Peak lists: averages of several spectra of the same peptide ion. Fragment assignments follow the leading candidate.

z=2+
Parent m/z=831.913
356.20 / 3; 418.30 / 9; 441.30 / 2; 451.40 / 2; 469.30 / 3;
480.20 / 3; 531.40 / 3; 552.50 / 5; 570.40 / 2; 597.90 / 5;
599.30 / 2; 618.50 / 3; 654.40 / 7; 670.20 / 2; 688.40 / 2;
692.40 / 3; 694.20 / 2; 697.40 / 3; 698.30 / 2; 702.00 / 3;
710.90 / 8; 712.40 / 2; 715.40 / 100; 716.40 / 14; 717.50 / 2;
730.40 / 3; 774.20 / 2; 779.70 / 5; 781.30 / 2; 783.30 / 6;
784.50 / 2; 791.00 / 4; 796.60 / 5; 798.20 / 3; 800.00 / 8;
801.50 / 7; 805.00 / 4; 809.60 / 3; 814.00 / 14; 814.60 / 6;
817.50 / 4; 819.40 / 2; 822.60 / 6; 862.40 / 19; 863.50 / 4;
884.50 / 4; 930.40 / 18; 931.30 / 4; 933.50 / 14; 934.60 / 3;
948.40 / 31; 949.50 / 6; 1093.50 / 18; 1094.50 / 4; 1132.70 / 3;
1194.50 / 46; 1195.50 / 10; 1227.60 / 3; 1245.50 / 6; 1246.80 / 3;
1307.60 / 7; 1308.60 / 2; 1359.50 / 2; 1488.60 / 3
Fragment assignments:
715.40 → y6
1194.50 → y10
948.40 → b8
862.40 → y7
1093.50 → y9
930.40 → b8-H2O
933.50 → y8
716.40 → y6 isotope
1195.50 → y10 isotope
418.30 → y3
710.90 → y12++
801.50 → b7
654.40 → y11++
1307.60 → y11
1245.50 → b11
949.50 → b8 isotope
597.90 → y10++
1094.50 → y9 isotope
931.30 → b8-H2O isotope
863.50 → y7 isotope
1488.60 → b13
934.60 → y8 isotope
531.40 → y4
697.40 → y6-H2O
356.20 → b3
469.30 → b4
730.40 → b6
1227.60 → b11-H2O
712.40 → b6-H2O
570.40 → b5
451.40 → b4-H2O
441.30 → a4
1308.60 → y11 isotope
Matches:
1) ELLITC(cam)AM(ox)PSLNER	high
Elemental formula: C69H119N19O24S2
Calculated mass: 1661.8117 Da
Matched intensity: 76%
Bond coverage: 10 of 13
Protein's organism: Schizosaccharomyces pombe
Residues the ladder does not order: E1-L2, P9-S10, N12-E13

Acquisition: The sample derives from Schizosaccharomyces pombe. Fragmentation was done with CID. The fragment scans are low resolution (about ±0.5 m/z).